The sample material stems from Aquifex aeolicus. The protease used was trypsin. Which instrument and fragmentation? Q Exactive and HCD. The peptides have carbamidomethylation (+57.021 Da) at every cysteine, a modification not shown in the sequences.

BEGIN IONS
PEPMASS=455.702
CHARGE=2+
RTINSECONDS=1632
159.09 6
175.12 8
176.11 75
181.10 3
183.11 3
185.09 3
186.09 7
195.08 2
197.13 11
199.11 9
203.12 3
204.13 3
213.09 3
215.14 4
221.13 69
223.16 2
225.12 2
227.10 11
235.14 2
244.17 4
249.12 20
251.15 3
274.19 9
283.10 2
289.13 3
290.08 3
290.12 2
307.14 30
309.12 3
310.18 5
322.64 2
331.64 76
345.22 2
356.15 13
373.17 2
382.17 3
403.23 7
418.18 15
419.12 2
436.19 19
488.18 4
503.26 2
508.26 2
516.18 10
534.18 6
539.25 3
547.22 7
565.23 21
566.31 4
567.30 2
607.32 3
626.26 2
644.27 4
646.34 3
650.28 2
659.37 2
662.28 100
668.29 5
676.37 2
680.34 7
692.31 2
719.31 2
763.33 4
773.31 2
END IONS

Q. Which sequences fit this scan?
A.
1) FTPEECK: 99%

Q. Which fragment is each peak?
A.
m/z 181.10: internal-TP-H2O
m/z 199.11: internal-TP
m/z 221.13: a2
m/z 227.10: internal-PE
m/z 249.12: b2
m/z 289.13: y2-H2O
m/z 290.08: internal-EC
m/z 290.12: y2-NH3
m/z 307.14: y2
m/z 322.64: y5-H2O^2
m/z 331.64: y5^2
m/z 356.15: internal-PEE
m/z 382.17: y6^2
m/z 418.18: y3-H2O
m/z 419.12: internal-EEC
m/z 436.19: y3
m/z 516.18: internal-PEEC
m/z 547.22: y4-H2O
m/z 565.23: y4
m/z 644.27: y5-H2O
m/z 662.28: y5
m/z 763.33: y6

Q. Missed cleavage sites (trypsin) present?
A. None present.

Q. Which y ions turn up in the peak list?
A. y2, y3, y4, y5 and y6.

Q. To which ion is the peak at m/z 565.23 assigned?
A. It is y4 at m/z 565.23: the last 4 residues (EECK), charge 1+.

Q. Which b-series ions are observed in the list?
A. b2.